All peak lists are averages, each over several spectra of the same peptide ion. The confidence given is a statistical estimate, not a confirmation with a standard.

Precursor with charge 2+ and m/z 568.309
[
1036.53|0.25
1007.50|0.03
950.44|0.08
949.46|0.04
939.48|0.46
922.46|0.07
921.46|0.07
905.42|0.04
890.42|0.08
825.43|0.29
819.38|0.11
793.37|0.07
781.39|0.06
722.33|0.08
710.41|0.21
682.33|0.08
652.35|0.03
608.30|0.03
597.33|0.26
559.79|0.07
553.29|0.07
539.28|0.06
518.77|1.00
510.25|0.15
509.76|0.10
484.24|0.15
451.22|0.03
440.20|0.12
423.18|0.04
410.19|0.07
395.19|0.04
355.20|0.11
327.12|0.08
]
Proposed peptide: VPNDLLEHAK, probability 99%
Modifications: none
Theoretical neutral mass: 1134.6033 Da
Explained intensity: 84%
Cleavages seen: 7 of 9
Residues whose order the peaks leave open: H8-K10
Fragment ions:
327.12,internal PND
355.20,y(3)
440.20,internal PNDL
451.22,b(8)-NH3^2+
484.24,y(4)
509.76,y(9)-H2O^2+
510.25,y(9)-NH3^2+
518.77,y(9)^2+
539.28,b(5)
553.29,internal PNDLL
559.79,prec-NH3^2+
597.33,y(5)
652.35,b(6)
682.33,internal PNDLLE
710.41,y(6)
781.39,b(7)
825.43,y(7)
921.46,y(8)-H2O
922.46,y(8)-NH3
939.48,y(8)
1036.53,y(9)

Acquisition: The sample analysed here came from Zea mays. Fragmentation by CID.